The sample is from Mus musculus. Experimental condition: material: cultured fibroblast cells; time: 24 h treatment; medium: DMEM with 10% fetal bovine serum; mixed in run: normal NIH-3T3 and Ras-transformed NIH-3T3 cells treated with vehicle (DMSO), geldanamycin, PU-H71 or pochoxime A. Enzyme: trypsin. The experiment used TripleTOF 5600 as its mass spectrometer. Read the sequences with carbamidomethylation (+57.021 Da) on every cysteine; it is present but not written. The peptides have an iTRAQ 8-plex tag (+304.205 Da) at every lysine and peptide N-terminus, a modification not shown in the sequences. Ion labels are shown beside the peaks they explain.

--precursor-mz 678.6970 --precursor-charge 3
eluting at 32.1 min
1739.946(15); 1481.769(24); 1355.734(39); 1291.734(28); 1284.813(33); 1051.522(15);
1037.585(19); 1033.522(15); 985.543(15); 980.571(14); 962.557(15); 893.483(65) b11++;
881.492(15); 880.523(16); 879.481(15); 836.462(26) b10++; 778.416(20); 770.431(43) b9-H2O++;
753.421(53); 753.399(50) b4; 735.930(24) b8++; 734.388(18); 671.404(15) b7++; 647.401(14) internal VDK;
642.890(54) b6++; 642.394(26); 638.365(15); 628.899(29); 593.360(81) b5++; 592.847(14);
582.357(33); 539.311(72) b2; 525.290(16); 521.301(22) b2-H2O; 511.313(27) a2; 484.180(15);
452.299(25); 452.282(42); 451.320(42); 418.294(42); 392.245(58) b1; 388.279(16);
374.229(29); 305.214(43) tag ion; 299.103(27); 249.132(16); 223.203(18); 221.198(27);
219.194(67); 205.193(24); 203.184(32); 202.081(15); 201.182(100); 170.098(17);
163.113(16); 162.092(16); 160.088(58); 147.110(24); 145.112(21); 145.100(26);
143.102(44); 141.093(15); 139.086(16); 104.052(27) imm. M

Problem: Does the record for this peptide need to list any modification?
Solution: No modifications to list.

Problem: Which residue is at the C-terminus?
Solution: The residue is valine (V).

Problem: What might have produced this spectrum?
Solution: SFVDKVGESNNMV - confident, 99%

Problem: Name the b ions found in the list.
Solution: b1, b2, b4, b5, b6, b7, b8, b10 and b11.

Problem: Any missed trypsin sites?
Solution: Cleavage did not occur after K5; the total is 1.

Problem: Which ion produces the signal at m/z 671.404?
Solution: m/z 671.404: b7++, the first 7 residues (SFVDKVG), charge 2+.

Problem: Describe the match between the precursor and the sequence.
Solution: Since the calculated m/z is 678.6977, the error works out to -1.0 ppm.